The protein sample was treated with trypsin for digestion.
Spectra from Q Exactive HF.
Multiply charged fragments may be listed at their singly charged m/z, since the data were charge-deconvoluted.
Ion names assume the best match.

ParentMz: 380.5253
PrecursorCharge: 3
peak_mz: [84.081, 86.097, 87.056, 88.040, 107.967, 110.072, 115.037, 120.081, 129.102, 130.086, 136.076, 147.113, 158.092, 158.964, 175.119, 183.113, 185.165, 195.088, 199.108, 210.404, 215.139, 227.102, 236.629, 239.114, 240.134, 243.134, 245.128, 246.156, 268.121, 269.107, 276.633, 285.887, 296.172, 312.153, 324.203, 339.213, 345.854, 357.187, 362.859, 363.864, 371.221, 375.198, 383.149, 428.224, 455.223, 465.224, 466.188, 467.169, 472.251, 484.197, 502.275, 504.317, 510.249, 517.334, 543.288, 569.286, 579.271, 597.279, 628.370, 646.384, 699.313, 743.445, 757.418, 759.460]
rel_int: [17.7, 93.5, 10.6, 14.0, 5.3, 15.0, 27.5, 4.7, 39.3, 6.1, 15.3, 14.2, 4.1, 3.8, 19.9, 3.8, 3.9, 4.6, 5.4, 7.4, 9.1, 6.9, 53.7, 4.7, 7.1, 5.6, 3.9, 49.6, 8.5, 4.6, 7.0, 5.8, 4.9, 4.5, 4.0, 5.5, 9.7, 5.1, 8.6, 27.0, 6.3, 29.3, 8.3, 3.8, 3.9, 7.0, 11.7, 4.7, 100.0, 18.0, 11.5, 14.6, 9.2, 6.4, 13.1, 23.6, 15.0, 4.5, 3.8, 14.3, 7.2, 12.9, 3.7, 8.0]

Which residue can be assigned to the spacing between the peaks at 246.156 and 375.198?
A difference of 129.042 is observed; it matches glutamate (E), residue mass 129.043.

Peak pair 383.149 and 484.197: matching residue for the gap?
The separation is 101.048, consistent with threonine (T) at residue mass 101.048.

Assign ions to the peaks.
175.12 y1 | 246.16 y2 | 375.20 y3 | 472.25 y4 | 236.63 y4^2 | 543.29 y5 | 757.42 y7 | 383.15 b3 | 484.20 b4 | 597.28 b5 | 158.09 y1-NH3 | 357.19 y3-H2O | 455.22 y4-NH3 | 466.19 b4-H2O | 467.17 b4-NH3 | 579.27 b5-H2O | 87.06 a1 | 569.29 a5 | 199.11 internal-PE-CO | 215.14 internal-TI | 227.10 internal-PE | 239.11 internal-HT | 269.11 internal-MH | 86.10 immonium L/I | 110.07 immonium H

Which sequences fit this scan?
NMHTIAPEAR - confident